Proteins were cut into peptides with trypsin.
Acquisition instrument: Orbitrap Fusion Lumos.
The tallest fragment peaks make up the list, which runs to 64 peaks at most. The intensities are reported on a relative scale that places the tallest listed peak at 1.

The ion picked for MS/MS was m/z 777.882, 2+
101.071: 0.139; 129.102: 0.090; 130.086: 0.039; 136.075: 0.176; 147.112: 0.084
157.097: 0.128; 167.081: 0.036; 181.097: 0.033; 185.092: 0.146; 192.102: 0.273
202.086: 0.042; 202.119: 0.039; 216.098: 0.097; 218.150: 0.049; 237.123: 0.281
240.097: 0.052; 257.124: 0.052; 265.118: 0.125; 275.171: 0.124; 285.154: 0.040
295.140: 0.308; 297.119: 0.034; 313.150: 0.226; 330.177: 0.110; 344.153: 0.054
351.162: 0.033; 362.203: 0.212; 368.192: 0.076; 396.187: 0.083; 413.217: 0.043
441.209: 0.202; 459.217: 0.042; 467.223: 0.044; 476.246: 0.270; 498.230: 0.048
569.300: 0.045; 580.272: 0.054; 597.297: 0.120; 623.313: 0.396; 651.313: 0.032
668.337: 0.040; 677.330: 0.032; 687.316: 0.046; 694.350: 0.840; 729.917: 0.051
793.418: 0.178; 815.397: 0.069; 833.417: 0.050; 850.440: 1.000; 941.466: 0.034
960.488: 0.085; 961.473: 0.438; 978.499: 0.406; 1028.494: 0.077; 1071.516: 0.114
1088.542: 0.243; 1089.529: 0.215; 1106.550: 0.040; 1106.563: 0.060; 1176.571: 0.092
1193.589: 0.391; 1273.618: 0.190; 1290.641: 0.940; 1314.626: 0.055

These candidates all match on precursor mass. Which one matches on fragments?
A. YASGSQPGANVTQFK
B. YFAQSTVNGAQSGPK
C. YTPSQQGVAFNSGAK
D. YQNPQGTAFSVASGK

Candidate C: YTPSQQGVAFNSGAK.

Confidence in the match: 0.99
Explained peaks:
101.071  imm. Q
129.102  y1-H2O
130.086  y1-NH3
136.075  imm. Y
147.112  y1
157.097  internal-GV
167.081  internal-PS-H2O
185.092  internal-PS
216.098  internal-SQ
218.150  y2
237.123  a2
257.124  internal-QQ
265.118  b2
275.171  y3
285.154  internal-QGV
295.140  internal-PSQ-H2O
313.150  internal-PSQ
344.153  internal-SQQ
362.203  y4
413.217  internal-QQGV
441.209  internal-PSQQ
459.217  y5-NH3
476.246  y5
498.230  internal-PSQQG
597.297  y12++
623.313  y6
677.330  y7-NH3
694.350  y7
793.418  y8
833.417  y9-NH3
850.440  y9
960.488  y10-H2O
961.473  y10-NH3
978.499  y10
1088.542  y11-H2O
1089.529  y11-NH3
1106.563  y11
1176.571  y12-NH3
1193.589  y12
1273.618  y13-NH3
1290.641  y13